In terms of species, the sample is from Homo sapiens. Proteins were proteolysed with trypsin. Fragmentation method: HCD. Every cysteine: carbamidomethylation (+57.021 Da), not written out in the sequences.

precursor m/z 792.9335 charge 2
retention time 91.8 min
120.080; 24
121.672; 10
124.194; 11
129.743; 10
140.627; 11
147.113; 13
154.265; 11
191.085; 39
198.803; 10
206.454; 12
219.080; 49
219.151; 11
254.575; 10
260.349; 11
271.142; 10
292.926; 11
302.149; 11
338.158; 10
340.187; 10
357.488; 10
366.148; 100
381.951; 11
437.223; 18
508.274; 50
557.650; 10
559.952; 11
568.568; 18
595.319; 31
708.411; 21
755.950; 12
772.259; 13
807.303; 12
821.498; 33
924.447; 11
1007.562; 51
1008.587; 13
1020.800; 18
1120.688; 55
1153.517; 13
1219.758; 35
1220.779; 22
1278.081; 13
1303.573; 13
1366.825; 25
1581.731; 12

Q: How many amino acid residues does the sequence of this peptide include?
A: Residue count: 13.

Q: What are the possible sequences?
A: M[Oxidation]AFVLWLLSPYTK 99%

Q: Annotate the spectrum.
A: 120.080: imm F | 147.113: y1 | 191.085: a2 | 219.080: b2 | 302.149: b3-CH4SO | 338.158: a3 | 366.148: b3 | 508.274: y4 | 595.319: y5 | 1007.562: y8

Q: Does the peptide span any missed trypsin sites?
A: The peptide contains none.

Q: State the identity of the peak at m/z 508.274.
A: At m/z 508.274: y4, corresponding to the last 4 residues (PYTK), charge 1+.